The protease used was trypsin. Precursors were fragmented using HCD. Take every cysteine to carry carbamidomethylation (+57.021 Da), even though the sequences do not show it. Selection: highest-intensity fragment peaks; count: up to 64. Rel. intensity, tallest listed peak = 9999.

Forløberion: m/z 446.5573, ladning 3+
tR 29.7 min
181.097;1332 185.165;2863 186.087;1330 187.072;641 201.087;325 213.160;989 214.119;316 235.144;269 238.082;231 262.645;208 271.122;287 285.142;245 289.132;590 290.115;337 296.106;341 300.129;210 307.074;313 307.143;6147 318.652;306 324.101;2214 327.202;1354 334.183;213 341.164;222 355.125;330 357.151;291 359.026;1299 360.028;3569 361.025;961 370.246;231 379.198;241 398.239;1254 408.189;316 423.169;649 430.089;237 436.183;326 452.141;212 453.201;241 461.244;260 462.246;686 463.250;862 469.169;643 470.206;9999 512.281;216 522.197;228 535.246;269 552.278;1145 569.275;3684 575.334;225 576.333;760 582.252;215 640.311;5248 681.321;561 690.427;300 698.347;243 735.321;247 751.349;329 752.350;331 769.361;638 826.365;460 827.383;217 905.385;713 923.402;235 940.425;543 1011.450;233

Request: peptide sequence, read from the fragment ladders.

Precursor: m/z 446.5573; charge: 3+; neutral mass: 1336.650 Da.

y ladder (C-terminus first), start = water + proton (19.018):
y2 307.143: +288.125 = a gap that fits C(+57.02) + K (order open)
y3 470.206: +163.063 = Y
y4 569.275: +99.069 = V
y5 640.311: +71.036 = A
y6 769.361: +129.050 = E
y8 940.425: +171.064 = a gap that fits G + N (order open)
y9 1011.450: +71.025 = A
The whole peptide (MH+) lies 326.21 above the last y ion, matching a stretch of undetermined residues

b series | from N-terminus | start H+ (1.007):
b2 213.160: +212.153 = a gap that fits L/I + V (order open)
b3 327.202: +114.042 = N
b4 398.239: +71.037 = A
b5 512.281: +114.042 = N
b 698.347: +186.066 = a gap that fits W, or A + D, or E + G (order open)

Across the two ladders, b 512.281 to the complement of y 769.361: 57.02 = G

Combined: [212.153]NANGEAVY[288.125]. These steps give only the mass of each gap.

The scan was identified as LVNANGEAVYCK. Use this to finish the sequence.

- LV: calculated 212.152, observed 212.153
- C[Carbamidomethyl]K: calculated 288.126, observed 288.125
Total: 1336.645 Da calculated, 1336.650 Da from the precursor.

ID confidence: 99%
Peak labels: [(307.143, "y2 +CK"), (470.206, "y3 +Y"), (569.275, "y4 +V"), (285.142, "y4^2+"), (640.311, "y5 +A"), (769.361, "y6 +E"), (940.425, "y8 +NG"), (1011.450, "y9 +A"), (213.160, "b2 +LV"), (327.202, "b3 +N"), (398.239, "b4 +A"), (512.281, "b5 +N"), (698.347, "b7 +GE"), (289.132, "y2-H2O"), (290.115, "y2-NH3"), (751.349, "y6-H2O"), (552.278, "b6-NH3"), (681.321, "b7-NH3"), (752.350, "b8-NH3"), (185.165, "a2"), (370.246, "a4"), (186.087, "internal NA"), (187.072, "internal GE"), (201.087, "internal EA"), (214.119, "internal VN"), (296.106, "internal YC-CO"), (300.129, "internal NAN"), (324.101, "internal YC"), (357.151, "internal NANG"), (423.169, "internal VYC")]